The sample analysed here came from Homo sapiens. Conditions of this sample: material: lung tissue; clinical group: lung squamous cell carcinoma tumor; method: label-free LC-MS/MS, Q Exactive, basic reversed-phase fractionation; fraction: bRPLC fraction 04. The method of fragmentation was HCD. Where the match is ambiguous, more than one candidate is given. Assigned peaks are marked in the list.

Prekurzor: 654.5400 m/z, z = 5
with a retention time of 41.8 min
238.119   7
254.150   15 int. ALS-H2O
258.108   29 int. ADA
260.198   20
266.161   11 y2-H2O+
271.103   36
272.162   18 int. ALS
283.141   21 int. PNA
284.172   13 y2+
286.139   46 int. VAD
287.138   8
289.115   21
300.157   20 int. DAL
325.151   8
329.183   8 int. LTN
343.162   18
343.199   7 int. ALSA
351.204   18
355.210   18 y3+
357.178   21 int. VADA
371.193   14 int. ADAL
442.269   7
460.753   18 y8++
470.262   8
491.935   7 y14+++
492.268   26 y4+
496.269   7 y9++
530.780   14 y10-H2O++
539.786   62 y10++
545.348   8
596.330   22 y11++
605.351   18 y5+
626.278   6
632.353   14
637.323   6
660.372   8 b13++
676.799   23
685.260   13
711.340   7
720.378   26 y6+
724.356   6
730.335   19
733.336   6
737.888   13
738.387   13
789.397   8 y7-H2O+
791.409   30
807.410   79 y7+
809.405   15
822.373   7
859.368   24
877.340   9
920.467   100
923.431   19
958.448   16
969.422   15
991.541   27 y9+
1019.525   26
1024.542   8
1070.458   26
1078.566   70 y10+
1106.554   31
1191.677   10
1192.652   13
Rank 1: KKVADALTNAVAHVDDM[+15.9949]PNALSALSDLHAHK, 90%
Modifications: oxidation on M17
Calculated mass: 3267.6670 Da
Error: -1.0 ppm
Share of listed intensity explained: 50%
From protein: Hemoglobin subunit alpha (HBA1, P69905)
Organism: Homo sapiens
Measured neutral mass: 3267.664 Da
Residues the ladder does not order: K1-H13, V14-M17, P18-A20, H30-K31